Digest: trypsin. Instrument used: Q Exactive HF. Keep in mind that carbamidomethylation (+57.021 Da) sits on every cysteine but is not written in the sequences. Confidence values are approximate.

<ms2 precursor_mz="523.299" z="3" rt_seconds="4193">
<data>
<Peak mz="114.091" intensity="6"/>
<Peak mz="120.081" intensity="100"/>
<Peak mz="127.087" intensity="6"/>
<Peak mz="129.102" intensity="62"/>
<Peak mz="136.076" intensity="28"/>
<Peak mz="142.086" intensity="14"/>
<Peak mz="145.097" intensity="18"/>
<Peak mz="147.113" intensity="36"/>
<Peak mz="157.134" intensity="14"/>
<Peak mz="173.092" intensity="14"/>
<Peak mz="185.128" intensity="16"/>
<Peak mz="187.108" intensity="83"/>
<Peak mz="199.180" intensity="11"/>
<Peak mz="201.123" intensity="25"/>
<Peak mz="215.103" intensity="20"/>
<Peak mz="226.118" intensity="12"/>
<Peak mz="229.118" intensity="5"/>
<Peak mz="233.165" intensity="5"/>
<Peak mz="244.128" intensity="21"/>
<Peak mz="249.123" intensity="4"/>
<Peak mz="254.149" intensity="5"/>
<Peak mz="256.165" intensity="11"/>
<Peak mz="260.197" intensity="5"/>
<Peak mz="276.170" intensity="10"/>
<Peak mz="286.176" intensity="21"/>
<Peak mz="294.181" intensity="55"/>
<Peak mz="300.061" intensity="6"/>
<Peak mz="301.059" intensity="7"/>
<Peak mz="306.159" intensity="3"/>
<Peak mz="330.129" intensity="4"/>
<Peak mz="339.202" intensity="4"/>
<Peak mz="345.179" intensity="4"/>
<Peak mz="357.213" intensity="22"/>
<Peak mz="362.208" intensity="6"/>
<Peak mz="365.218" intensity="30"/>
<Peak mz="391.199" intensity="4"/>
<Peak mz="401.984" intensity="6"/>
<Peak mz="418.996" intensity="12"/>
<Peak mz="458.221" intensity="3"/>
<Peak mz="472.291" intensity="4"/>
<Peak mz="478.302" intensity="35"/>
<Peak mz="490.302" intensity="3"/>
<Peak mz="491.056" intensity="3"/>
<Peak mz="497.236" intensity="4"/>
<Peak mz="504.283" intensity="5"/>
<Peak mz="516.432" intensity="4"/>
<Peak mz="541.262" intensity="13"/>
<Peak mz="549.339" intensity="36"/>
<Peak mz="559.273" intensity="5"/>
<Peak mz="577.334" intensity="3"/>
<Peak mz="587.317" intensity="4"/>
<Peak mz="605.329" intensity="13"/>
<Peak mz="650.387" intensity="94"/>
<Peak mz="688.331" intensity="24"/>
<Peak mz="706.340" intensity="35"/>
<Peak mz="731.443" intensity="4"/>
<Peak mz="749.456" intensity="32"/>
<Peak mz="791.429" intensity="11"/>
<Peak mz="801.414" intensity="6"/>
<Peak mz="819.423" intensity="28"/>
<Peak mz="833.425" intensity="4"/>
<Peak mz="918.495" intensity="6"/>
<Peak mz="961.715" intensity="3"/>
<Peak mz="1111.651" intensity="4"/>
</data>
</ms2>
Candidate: DVDKTFLVTALAFK
Match confidence: very strong
Molecular formula: C74H118N16O21 | Matched intensity: 83% | Cleavages seen: 12 of 13
Peaks accounted for: 147.113 y1 +K, 294.181 y2 +F, 365.218 y3 +A, 478.302 y4 +L, 549.339 y5 +A, 650.387 y6 +T, 749.456 y7 +V, 215.103 b2 +DV, 330.129 b3 +D, 458.221 b4 +K, 559.273 b5 +T, 706.340 b6 +F, 819.423 b7 +L, 918.495 b8 +V, 129.102 y1-H2O, 276.170 y2-H2O, 731.443 y7-H2O, 541.262 b5-H2O, 688.331 b6-H2O, 801.414 b7-H2O, 187.108 a2, 791.429 a7, 145.097 internal-TA-CO, 157.134 internal-AL-CO, 173.092 internal-TA, 185.128 internal-AL, 201.123 internal-VT, 244.128 internal-DK, 249.123 internal-TF, 256.165 internal-ALA, 286.176 internal-TAL, 345.179 internal-DKT, 357.213 internal-TALA, 362.208 internal-TFL, 490.302 internal-KTFL, 120.081 imm F